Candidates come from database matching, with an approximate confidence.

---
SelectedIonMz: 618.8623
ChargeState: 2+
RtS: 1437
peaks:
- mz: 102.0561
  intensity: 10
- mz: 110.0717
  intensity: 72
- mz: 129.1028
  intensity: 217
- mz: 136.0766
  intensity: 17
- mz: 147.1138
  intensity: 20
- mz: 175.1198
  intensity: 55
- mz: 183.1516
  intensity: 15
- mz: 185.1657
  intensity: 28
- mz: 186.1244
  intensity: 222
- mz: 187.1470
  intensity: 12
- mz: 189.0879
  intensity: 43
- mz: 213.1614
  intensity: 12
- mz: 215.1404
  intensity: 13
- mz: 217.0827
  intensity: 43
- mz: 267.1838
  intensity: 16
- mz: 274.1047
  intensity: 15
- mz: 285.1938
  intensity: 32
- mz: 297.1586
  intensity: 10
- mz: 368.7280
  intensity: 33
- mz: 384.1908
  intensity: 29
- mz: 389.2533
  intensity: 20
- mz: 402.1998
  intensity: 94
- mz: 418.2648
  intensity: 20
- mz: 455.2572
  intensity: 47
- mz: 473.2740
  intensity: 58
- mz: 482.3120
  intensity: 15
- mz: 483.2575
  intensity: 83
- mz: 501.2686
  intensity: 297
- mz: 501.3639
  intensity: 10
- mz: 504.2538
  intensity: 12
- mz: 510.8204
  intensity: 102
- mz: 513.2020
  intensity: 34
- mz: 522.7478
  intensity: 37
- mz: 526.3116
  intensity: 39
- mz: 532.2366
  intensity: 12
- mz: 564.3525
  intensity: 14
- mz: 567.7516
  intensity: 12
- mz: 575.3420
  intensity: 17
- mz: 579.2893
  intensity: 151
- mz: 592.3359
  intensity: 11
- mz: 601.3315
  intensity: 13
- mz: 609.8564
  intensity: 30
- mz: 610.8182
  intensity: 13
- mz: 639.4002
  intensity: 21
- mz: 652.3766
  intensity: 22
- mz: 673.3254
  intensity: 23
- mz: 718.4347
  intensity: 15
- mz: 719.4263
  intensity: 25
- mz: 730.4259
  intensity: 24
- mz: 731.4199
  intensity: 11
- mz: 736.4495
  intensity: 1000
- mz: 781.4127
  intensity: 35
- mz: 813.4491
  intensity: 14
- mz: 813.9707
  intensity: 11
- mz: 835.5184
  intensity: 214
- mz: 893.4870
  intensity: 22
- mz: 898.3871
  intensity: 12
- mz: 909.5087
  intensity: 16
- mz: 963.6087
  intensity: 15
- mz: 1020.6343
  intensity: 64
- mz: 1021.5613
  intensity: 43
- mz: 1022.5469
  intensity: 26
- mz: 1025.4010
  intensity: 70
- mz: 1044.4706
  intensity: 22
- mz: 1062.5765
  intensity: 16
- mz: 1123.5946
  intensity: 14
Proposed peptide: SEGKVPLHTLR, near certain
Molecular formula: C54H93N17O16; Calculated mass: 1235.6986 Da; Error: +9.2 ppm; Explained intensity: 71%; Observed mass: 1235.710 Da; Cleavage: one end was not made by the enzyme
Peak labels: immonium E (102.0561) | immonium H (110.0717) | y1 (175.1198) | GK internal (186.1244) | a2 (189.0879) | TL internal (215.1404) | b2 (217.0827) | b3 (274.1047) | GKV internal (285.1938) | y6²⁺ (368.7280) | b4-H2O (384.1908) | y3 (389.2533) | b4 (402.1998) | y7²⁺ (418.2648) | a5 (473.2740) | y8²⁺ (482.3120) | b5-H2O (483.2575) | b5 (501.2686) | y9²⁺ (510.8204) | y4 (526.3116) | y10²⁺ (575.3420) | parent-H2O²⁺ (609.8564) | y5 (639.4002) | y6-H2O (718.4347) | y6-NH3 (719.4263) | y6 (736.4495) | y7 (835.5184) | y8 (963.6087) | y9 (1020.6343)

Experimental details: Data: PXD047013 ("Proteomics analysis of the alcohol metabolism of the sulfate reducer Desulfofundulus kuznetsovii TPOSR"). Sampled organism(s): Desulfofundulus sp. TPOSR. Conditions of this sample: strain: TPOSR (DSM 110707); genome: GCF_011393055.1; material: cells; treatment: lactate (20 mM) as electron donor; time: mid-exponential phase. Digestion: trypsin. Instrument: Orbitrap Exploris 480; fragmentation: HCD.